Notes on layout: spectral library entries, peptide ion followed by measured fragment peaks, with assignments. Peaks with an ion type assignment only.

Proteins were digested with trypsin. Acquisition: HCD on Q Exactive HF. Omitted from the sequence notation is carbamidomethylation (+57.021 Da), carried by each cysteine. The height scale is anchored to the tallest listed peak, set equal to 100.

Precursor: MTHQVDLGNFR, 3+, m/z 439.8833
#1 120.081,49.0 <immonium F>
#2 158.093,9.4 <y1-NH3+>
#3 175.119,55.0 <y1+>
#4 305.159,9.1 <y2-NH3+>
#5 322.185,11.5 <y2+>
#6 356.655,6.4 <b6++>
#7 370.152,7.3 <b3+>
#8 436.226,16.3 <y3+>
#9 476.229,8.1 <y4-NH3+>
#10 480.218,10.2 <int. HQVD>
#11 493.251,100.0 <y4+>
#12 498.209,14.9 <b4+>
#13 597.280,8.9 <b5+>
#14 606.333,42.7 <y5+>
#15 712.305,23.3 <b6+>
#16 721.359,21.9 <y6+>
#17 820.440,7.0 <y7+>
#18 931.471,7.6 <y8-NH3+>
#19 948.487,10.6 <y8+>
Estimated confidence: 99%